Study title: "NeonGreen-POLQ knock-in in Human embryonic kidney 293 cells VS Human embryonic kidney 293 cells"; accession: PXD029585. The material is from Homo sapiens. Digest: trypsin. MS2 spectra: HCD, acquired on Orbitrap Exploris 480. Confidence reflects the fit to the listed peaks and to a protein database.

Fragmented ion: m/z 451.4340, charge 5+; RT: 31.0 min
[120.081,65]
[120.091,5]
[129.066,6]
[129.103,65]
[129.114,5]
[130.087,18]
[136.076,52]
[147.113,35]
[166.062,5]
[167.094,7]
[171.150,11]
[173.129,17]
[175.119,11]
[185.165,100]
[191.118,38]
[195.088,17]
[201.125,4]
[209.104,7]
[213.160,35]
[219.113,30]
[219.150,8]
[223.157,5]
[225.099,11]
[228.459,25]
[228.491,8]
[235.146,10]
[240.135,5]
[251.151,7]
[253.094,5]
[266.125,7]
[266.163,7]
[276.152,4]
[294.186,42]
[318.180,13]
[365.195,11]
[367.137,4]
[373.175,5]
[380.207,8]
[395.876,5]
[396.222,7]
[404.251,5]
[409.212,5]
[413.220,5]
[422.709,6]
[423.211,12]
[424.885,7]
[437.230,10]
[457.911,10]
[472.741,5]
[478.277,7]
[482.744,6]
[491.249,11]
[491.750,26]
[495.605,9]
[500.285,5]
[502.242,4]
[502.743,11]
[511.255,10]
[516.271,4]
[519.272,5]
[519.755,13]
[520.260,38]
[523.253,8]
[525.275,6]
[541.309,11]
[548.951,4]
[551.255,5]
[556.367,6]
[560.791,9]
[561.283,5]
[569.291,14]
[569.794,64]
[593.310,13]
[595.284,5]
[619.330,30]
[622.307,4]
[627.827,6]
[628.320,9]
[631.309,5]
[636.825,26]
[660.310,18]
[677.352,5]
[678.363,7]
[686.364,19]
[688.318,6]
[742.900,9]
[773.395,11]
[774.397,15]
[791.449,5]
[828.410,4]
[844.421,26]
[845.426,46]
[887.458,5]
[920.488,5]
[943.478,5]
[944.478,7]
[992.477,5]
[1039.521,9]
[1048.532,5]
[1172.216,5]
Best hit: AFVYNSSLVSHQEIHHKEK (prob. 99%)
Molecular formula: C101H153N29O30; Calculated mass: 2252.1338 Da; Matched intensity: 34%; Cleavages seen: 14 of 18; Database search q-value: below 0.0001; From protein: Zinc finger and SCAN domain-containing protein 12 (ZSCAN12, O43309); Species: Homo sapiens
Fragment ions:
120.081 → imm(F)
129.103 → y1-H2O
130.087 → y1-NH3
136.076 → imm(Y)
147.113 → y1
191.118 → a2
219.113 → b2
276.152 → y2
318.180 → b3
395.876 → y9^3
404.251 → y3
424.885 → y10^3
457.911 → y11^3
495.605 → y12^3
516.271 → y8-NH3^2
541.309 → y4
593.310 → y9^2
595.284 → b5
627.827 → y10-H2O^2
628.320 → y10-NH3^2
636.825 → y10^2
677.352 → y11-H2O^2
678.363 → y5
686.364 → y11^2
742.900 → y12^2
791.449 → y6
920.488 → y7